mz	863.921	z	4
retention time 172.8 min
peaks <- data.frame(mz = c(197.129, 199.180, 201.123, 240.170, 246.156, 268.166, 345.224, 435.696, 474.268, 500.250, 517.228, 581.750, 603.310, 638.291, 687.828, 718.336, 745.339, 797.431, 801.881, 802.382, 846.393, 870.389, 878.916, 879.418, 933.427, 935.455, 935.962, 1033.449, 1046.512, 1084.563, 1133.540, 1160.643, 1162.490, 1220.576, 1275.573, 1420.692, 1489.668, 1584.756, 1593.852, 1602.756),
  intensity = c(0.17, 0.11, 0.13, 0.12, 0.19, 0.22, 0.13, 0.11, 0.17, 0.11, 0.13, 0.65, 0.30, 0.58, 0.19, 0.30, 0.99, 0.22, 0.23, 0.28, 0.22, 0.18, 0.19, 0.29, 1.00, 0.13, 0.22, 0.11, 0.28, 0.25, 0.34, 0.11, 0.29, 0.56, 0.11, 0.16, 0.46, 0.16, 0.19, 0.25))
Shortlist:
#1 FRHDGQEYELVDLPGIYSLSSLSQDEEVAR | almost certain, 99%
Formula: C151H230N40O53; Share of listed intensity explained: 88%; Backbone bonds with an ion: 20 of 29; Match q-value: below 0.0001; Precursor neutral mass: 3451.655 Da; Order taken from the database: F1-E7, P14-G15, S18-L19, A29-R30
Marked peaks:
internal-SL	201.123
y2	246.156
internal-LPG	268.166
y3	345.224
b7^2	435.696
y4	474.268
b8^2	517.228
b9^2	581.750
y5	603.310
b10^2	638.291
b11^2	687.828
y6	718.336
b12^2	745.339
b13^2	801.881
b13^2 13C	802.382
y7	846.393
b7	870.389
b15^2	878.916
b15^2 13C	879.418
y8	933.427
b16^2	935.455
b16^2 13C	935.962
b8	1033.449
y9	1046.512
y10	1133.540
b9	1162.490
y11	1220.576
b10	1275.573
y13	1420.692
b12	1489.668
b13-18	1584.756
b13	1602.756

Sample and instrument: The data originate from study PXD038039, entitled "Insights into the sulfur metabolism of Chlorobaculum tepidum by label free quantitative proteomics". Biological source: Chlorobaculum tepidum TLS. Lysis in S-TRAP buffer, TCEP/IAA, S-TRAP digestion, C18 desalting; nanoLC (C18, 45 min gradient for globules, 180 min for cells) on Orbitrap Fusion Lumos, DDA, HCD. Sample details: material: whole cell lysate; time: 40 hours post incubation. Cleaved with trypsin. The fragmentation method was HCD.